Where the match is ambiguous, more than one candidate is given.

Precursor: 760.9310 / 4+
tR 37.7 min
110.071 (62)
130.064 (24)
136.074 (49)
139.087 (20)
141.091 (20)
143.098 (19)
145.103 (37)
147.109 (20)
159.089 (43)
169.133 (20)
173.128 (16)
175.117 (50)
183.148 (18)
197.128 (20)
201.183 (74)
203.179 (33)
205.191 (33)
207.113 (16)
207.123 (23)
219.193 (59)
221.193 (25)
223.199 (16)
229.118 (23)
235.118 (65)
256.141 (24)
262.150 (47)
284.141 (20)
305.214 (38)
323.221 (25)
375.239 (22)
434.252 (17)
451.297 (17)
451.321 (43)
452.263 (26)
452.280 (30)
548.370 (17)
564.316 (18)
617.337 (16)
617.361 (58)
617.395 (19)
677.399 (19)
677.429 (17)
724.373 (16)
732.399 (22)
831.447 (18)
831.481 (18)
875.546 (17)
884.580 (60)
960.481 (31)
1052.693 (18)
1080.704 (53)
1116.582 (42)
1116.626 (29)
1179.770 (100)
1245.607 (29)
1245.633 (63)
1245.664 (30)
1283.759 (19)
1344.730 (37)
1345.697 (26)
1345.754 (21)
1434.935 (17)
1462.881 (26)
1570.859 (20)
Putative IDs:
1. (+304.21)-FK(+304.21)PVVPWPHVEGVEVDLESIR (99%)
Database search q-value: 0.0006
From protein: Polypeptide N-acetylgalactosaminyltransferase (GALNT7, A0ABI7WQH3)
Species: Felis catus
Observed mass: 3039.695 Da
Order taken from the database: P3-V4, P6-W7, P8-V10, G12-V13, L17-E18, S19-I20
Assigned peaks:
- y1+, 175.12
- y3+, 375.24
- y5+, 617.36
- y6+, 732.40
- y7+, 831.45
- y8+, 960.48
- y10+, 1116.58
- y11+, 1245.63
- b1+, 452.28
- b2+, 884.58
- b4+, 1080.70
- b5+, 1179.77
- b7+, 1462.88
- H immonium, 110.07
- W immonium, 159.09
- whole tag, 305.21

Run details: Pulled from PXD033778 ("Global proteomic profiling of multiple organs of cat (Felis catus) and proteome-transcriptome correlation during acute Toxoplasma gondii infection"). Source organism: Felis catus. Proteolysis was carried out with trypsin. For these measurements the instrument was TripleTOF 5600.